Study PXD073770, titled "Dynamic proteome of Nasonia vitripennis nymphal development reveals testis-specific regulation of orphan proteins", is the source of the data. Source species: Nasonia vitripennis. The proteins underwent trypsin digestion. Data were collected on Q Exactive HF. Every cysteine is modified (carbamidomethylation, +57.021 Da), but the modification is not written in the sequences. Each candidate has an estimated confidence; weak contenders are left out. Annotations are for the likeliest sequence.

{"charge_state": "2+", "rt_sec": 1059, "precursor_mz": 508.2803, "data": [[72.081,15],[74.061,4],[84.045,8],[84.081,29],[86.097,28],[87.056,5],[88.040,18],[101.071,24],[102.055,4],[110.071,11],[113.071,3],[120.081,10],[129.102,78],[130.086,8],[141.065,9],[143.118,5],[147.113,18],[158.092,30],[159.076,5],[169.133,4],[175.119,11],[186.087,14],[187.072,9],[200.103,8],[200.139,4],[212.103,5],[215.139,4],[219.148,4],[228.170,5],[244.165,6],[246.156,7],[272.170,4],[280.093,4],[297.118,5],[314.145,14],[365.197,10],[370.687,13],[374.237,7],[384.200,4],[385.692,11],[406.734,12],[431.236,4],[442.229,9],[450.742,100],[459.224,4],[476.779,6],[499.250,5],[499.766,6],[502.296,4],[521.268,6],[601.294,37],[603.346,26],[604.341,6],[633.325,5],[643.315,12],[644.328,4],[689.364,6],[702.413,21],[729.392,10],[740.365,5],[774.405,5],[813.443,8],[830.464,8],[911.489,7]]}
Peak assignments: 147.113 = y1, 374.237 = y3, 502.296 = y4, 603.346 = y5, 702.413 = y6, 830.464 = y7, 186.087 = b2, 314.145 = b3, 129.102 = y1-H2O, 130.086 = y1-NH3, 813.443 = y7-NH3, 406.734 = y7-H2O 2+, 297.118 = b3-NH3, 87.056 = a1, 158.092 = a2, 499.766 = precursor-NH3 2+, 72.081 = immonium V, 74.061 = immonium T, 84.045 = immonium Q-NH3, 84.081 = immonium K-NH3, 86.097 = immonium L/I, 101.071 = immonium Q
Peptide: NAQVTQNLK 99%
Modified residues: none | Formula: C42H74N14O15 | Intensity explained: 48% | Bonds covered: 6 of 8 | Protein match: glutamine--tRNA ligase (100123765, A0A7M7G9U5) | Protein's organism: Nasonia vitripennis | Neutral mass: 1014.546 Da | Stretches of unproven order: N1-A2, N7-L8